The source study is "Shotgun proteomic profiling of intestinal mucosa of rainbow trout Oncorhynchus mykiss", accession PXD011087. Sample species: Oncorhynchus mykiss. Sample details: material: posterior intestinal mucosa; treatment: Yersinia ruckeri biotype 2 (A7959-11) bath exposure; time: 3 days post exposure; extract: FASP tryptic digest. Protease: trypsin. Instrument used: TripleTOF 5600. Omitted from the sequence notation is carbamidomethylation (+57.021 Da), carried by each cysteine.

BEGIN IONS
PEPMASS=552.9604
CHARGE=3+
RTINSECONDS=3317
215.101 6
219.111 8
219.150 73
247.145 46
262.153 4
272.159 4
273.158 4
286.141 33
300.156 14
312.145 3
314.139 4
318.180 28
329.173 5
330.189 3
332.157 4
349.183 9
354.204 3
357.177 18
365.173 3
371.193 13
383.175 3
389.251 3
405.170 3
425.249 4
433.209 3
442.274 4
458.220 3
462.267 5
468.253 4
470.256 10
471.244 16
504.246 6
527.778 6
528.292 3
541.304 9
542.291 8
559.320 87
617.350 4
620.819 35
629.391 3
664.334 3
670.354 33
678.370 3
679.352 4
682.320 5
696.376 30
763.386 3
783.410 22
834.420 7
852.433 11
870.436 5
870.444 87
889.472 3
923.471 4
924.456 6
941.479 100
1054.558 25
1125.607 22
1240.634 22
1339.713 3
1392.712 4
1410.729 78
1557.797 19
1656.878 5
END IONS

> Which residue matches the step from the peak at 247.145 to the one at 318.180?
Spacing 71.035 -> alanine (A), residue mass 71.037.

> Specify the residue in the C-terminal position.
Arginine [R].

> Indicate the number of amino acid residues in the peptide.
16 residues in total.

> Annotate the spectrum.
262.153 y2 | 349.183 y3 | 462.267 y4 | 559.320 y5 | 696.376 y6 | 783.410 y7 | 870.444 y8 | 941.479 y9 | 471.244 y9++ | 1054.558 y10 | 527.778 y10++ | 1125.607 y11 | 1240.634 y12 | 620.819 y12++ | 1339.713 y13 | 670.354 y13++ | 1410.729 y14 | 1557.797 y15 | 247.145 b2 | 318.180 b3 | 332.157 y3-NH3 | 541.304 y5-H2O | 542.291 y5-NH3 | 678.370 y6-H2O | 679.352 y6-NH3 | 852.433 y8-H2O | 923.471 y9-H2O | 924.456 y9-NH3 | 1392.712 y14-H2O | 219.150 a2 | 1656.878 prec | 215.101 internal-VD | 219.111 internal-FA | 272.159 internal-LAS | 286.141 internal-AVD | 300.156 internal-DAL | 357.177 internal-AVDA | 371.193 internal-DALA | 433.209 internal-FAVD

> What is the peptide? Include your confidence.
* VFAVDALASSHPLSSR [very strong, 99%]